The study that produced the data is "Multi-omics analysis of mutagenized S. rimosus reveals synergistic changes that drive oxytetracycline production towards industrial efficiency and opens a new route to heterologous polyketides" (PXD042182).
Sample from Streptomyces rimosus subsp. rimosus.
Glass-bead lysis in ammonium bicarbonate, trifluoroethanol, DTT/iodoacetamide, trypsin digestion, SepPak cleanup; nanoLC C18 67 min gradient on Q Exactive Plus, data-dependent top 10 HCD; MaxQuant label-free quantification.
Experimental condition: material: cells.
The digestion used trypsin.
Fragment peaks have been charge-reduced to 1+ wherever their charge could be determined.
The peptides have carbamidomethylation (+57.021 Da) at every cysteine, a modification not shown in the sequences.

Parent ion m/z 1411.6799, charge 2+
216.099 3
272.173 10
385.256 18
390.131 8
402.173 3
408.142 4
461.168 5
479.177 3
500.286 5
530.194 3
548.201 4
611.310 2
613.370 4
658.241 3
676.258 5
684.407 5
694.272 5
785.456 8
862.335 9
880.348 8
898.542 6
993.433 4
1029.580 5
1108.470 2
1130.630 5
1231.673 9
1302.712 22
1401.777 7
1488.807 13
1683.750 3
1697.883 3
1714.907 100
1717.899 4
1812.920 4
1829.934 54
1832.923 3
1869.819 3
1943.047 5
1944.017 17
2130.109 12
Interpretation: EYDASQWIDPESVATTMLTALDLPR (0.99)
PTMs: none | Calculated monoisotopic mass: 2821.3480 Da | Mass error: -1.0 ppm | Intensity explained: 86% | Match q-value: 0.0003 | Species: Streptomyces rimosus | Observed mass: 2821.345 Da
Fragment ions: 272.173 [y2] | 385.256 [y3] | 500.286 [y4] | 613.370 [y5] | 684.407 [y6] | 785.456 [y7] | 898.542 [y8] | 1029.580 [y9] | 1130.630 [y10] | 1231.673 [y11] | 1302.712 [y12] | 1401.777 [y13] | 1488.807 [y14] | 1714.907 [y16] | 1829.934 [y17] | 1943.047 [y18] | 408.142 [b3] | 479.177 [b4] | 694.272 [b6] | 880.348 [b7] | 993.433 [b8] | 1108.470 [b9] | 1697.883 [y16-NH3] | 1812.920 [y17-NH3] | 390.131 [b3-H2O] | 461.168 [b4-H2O] | 548.201 [b5-H2O] | 676.258 [b6-H2O] | 862.335 [b7-H2O] | 216.099 [SQ internal]